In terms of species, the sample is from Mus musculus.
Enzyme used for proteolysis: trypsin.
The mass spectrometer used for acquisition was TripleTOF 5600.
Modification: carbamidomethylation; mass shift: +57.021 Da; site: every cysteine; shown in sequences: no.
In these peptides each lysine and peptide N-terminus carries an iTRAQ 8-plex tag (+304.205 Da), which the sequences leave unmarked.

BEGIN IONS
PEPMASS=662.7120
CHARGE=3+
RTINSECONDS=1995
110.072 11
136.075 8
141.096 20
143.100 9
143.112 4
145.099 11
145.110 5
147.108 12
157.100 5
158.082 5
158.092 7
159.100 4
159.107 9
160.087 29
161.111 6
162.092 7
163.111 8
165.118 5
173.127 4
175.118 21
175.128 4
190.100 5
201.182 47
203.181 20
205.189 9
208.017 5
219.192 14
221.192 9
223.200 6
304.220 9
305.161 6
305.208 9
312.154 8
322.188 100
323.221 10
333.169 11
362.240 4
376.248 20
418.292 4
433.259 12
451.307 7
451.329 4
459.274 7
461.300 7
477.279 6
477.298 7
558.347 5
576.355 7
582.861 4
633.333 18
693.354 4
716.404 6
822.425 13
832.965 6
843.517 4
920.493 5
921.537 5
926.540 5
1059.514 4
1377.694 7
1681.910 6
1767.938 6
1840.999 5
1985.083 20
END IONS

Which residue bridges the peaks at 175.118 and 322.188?
For a gap of 147.070, the match is phenylalanine (F), with residue mass 147.068.

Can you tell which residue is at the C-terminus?
R, that is, arginine.

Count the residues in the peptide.
12 residues long.

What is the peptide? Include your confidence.
ATVMDVKPVDFR - very high

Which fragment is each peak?
158.09 → y1-NH3+
175.12 → y1+
305.16 → y2-NH3+
305.21 → tag ion
312.15 → internal PVD
322.19 → y2+
376.25 → b1+
477.30 → b2+
558.35 → b3-H2O+
576.36 → b3+
582.86 → y7++
633.33 → y5+
822.43 → b5+
832.97 → b10++

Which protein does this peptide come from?
Replication protein A 70 kDa DNA-binding subunit (Rpa1, Q8VEE4), residues 598 to 609.